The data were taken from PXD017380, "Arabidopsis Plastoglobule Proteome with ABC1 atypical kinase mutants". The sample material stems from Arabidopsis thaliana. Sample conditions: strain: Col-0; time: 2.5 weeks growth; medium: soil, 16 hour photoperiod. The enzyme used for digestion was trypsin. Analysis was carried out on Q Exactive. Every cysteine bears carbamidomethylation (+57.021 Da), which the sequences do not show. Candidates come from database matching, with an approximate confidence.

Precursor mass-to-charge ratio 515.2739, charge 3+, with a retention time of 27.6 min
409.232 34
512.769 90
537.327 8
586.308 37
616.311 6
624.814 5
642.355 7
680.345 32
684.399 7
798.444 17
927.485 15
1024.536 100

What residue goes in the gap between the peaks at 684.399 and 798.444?
The interval measures 114.045 and matches asparagine (N), residue mass 114.043.

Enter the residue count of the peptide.
Peptide length = 13 residues.

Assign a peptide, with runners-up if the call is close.
* AISTFPENFKPHR - very high, 99%

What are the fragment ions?
409.232: y3
512.769: y8^2
537.327: y4
586.308: y9^2
616.311: internal PENFK
680.345: y11^2
684.399: y5
798.444: y6
927.485: y7
1024.536: y8

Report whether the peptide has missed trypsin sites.
Count: 0.

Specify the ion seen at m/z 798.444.
The peak at m/z 798.444 is assigned to y6, which represents the last 6 residues (NFKPHR), charge 1+.

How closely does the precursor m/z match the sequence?
The deviation from the calculated m/z of 515.2720 is +3.6 ppm.

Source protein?
2-oxoglutarate dehydrogenase, mitochondrial (AT9943_LOCUS23167, A0A7G2FPY4), residues 608 to 620 (other genes whose proteins hold it: 5).